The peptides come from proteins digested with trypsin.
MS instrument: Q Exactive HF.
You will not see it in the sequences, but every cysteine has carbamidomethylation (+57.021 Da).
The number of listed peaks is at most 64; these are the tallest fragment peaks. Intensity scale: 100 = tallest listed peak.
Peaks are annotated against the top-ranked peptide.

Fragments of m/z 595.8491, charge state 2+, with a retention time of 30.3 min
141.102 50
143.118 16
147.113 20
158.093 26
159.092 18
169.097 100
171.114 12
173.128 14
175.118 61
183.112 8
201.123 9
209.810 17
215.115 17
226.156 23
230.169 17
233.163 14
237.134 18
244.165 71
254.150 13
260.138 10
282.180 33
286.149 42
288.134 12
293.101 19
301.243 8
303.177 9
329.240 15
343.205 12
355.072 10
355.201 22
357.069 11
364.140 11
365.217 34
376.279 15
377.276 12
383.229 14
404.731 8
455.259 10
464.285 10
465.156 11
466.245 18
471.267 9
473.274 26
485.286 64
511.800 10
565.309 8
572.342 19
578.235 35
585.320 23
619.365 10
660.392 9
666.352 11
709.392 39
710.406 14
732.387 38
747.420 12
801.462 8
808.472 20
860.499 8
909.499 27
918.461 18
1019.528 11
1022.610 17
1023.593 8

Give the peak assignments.
y1 = 147.113, y2 = 244.165, y4 = 473.274, y5 = 572.342, y6 = 709.392, y6^2 = 355.201, y7 = 808.472, y7^2 = 404.731, y8 = 909.499, y8^2 = 455.259, y9 = 1022.610, y9^2 = 511.800, b2 = 169.097, b3 = 282.180, b4 = 383.229, b6 = 619.365, y2-18 = 226.156, b4-18 = 365.217, b5-18 = 464.285, b8-18 = 801.462, a2 = 141.102, internal-TV-28 = 173.128, internal-TV-18 = 183.112, internal-TV = 201.123, internal-VH = 237.134

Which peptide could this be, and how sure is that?
PALTVHVTQPK (99%)

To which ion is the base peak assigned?
The m/z 169.097 peak is b2, meaning the first 2 residues (PA), charge 1+.

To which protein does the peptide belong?
Prosaposin (PSAP, P07602), residues 394 to 404.

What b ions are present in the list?
b2, b3, b4 and b6.